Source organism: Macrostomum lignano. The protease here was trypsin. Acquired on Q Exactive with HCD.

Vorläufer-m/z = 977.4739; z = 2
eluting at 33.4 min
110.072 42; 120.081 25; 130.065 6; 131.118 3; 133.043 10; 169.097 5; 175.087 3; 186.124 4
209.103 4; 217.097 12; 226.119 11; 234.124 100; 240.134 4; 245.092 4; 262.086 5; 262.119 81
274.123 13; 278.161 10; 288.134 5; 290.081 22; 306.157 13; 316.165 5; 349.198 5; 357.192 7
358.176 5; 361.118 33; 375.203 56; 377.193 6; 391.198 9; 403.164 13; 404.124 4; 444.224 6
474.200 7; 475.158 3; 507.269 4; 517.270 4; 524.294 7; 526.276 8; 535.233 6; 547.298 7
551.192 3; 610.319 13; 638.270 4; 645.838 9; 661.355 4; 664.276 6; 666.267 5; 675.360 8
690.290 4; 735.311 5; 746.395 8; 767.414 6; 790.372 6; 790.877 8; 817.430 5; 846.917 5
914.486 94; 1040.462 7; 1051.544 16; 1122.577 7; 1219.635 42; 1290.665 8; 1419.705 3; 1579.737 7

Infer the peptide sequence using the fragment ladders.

Precursor m/z 977.4739, charge 2+, neutral mass 1952.933 Da.

Reading from the C-terminal end, the y series starts at water plus a proton (19.018):
y ion 391.198: +372.180 = a stretch of undetermined residues
y ion 547.298: +156.100 = R
y ion 675.360: +128.062 = Q
y ion 746.395: +71.035 = A
y ion 817.430: +71.035 = A
y ion 914.486: +97.056 = P
y ion 1051.544: +137.058 = H
y ion 1122.577: +71.033 = A
y ion 1219.635: +97.058 = P
y ion 1290.665: +71.030 = A
y ion 1419.705: +129.040 = E
y ion 1579.737: +160.032 = C(+57.02)
From the last y ion up to MH+: 374.20 = a stretch of undetermined residues

b series, read from the N-terminus, beginning at a proton (1.007):
b2 262.119: +261.112 = a gap that may be F + N (this step gives no order)
b3 375.203: +113.084 = L/I
b4 535.233: +160.030 = C(+57.02)
b5 664.276: +129.043 = E
b6 735.311: +71.035 = A
b ion 1040.462: +305.151 = a stretch of undetermined residues

What the steps support is {261.112}LC[Carbamidomethyl]EAPAHPAAQR{372.180}; they leave the rest open. Each L may be isoleucine.

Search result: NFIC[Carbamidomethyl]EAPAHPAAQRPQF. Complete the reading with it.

- NF: calculated 261.111, observed 261.112
- PQF: calculated 372.180, observed 372.180
Calculated mass 1952.932 Da; observed 1952.933 Da.

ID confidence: 99%
Peak assignments: 234.124 a2 | 914.486 y8 | 262.119 b2 | 375.203 b3 | 1219.635 y11 | 110.072 imm H | 361.118 int C[Carbamidomethyl]EA | 120.081 imm F | 290.081 int C[Carbamidomethyl]E | 1051.544 y9 | 610.319 y11 2+ | 306.157 int PAH | 274.123 int IC[Carbamidomethyl] | 403.164 int IC[Carbamidomethyl]E | 226.119 int PQ | 133.043 imm C(cam) | 391.198 y3 | 645.838 y12 2+ | 526.276 y9 2+ | 790.877 y14 2+ iso1 | 1290.665 y12 | 746.395 y6 | 675.360 y5 | 1579.737 y14 | 357.192 b3-H2O | 1040.462 b9 | 474.200 int IC[Carbamidomethyl]EA | 547.298 y4 | 524.294 int PAAQR | 1122.577 y10 | 790.372 y14 2+ | 535.233 b4 | 377.193 int APAH | 664.276 b5 | 817.430 y7 | 735.311 b6 | 169.097 int AP | 262.086 int C[Carbamidomethyl]E-CO | 846.917 y15 2+ | 358.176 b3-NH3 | 240.134 int APA | 245.092 b2-NH3 | 209.103 int AH | 1419.705 y13